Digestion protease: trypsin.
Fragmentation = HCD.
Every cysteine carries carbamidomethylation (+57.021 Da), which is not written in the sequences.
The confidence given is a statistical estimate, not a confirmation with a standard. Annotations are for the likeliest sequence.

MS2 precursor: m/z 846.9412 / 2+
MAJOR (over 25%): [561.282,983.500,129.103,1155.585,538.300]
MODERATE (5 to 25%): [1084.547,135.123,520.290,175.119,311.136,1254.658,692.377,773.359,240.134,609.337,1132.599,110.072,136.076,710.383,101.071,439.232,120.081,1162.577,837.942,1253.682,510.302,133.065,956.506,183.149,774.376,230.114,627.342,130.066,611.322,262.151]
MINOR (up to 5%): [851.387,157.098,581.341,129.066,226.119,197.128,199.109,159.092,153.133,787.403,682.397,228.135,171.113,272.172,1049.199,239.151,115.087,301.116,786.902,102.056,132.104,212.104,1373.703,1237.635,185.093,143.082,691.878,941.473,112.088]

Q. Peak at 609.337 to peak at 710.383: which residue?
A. The two peaks differ by 101.046; this matches threonine (T), residue mass 101.048.

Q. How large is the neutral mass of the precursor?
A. The expression (m/z − 1.00728) × 2 evaluates to 1691.868 Da.

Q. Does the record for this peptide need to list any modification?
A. Yes, modified as follows: cyclisation to pyroglutamate on the N-terminus.

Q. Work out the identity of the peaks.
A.
y5+: 561.28
y9+: 983.50
y11+: 1155.59
b5+: 538.30
y10+: 1084.55
b5-H2O+: 520.29
y1+: 175.12
b3+: 311.14
y12+: 1254.66
b7-H2O+: 692.38
y7+: 773.36
b6+: 609.34
b11+: 1132.60
b7+: 710.38
imm(Q): 101.07
b4+: 439.23
precursor-H2O++: 837.94
a5+: 510.30
y2+: 262.15
a6+: 581.34
internal TP: 199.11
internal VA: 171.11
y12-NH3+: 1237.64
y13++: 691.88
imm(R-NH3): 112.09

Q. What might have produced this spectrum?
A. [Gln->pyro-Glu]-QAQKVATPLPDPMASR (near certain)

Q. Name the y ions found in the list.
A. y1, y2, y5, y7, y9, y10, y11, y12 and y13.

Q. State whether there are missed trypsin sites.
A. The number of missed sites is 1: after K4.

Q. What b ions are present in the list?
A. b3, b4, b5, b6, b7 and b11.